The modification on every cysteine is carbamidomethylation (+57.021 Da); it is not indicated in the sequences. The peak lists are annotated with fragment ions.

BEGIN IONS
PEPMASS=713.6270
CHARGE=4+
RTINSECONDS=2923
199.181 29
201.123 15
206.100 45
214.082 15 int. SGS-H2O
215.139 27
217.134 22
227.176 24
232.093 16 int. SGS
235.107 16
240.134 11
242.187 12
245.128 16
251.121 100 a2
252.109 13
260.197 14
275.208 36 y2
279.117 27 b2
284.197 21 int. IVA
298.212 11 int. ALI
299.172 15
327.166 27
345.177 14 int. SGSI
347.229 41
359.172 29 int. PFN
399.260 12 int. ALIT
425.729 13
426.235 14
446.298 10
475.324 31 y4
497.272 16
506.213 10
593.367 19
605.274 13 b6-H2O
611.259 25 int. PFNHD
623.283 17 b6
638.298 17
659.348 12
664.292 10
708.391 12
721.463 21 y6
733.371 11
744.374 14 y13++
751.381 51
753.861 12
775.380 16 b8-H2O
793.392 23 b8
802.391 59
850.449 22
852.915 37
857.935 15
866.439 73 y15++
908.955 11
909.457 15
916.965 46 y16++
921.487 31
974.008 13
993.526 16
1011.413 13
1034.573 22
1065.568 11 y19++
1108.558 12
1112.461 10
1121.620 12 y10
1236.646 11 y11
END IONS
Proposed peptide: MFSGSIVALITPFNHDGEVDFVSLKK
How sure: 90%
PTMs: none
Precursor mass error: +5.7 ppm
Bonds covered: 12 of 25
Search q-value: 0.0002
From protein: 4-hydroxy-tetrahydrodipicolinate synthase (dapA, A0AAW4BAA5)
Protein positions: 1-26
Protein's organism: Vibrio anguillarum
Observed mass: 2850.479 Da
Order taken from the database: M1-F2, S3-I6, P12-F13, N14-H15, G17-D20, F21-V22, S23-L24

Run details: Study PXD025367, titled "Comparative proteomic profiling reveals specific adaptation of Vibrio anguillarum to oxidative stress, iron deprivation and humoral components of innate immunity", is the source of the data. The biological material was derived from Vibrio anguillarum. The study examines how the fish pathogen Vibrio anguillarum adapts its proteome to conditions mimicking vibriosis: growth phase, oxidative stress, iron limitation and exposure to salmon serum (complement). Cell pellets and secretomes were profiled by label-free proteomics. Proteins were cut into peptides with trypsin. Data were collected with HCD fragmentation on Q Exactive.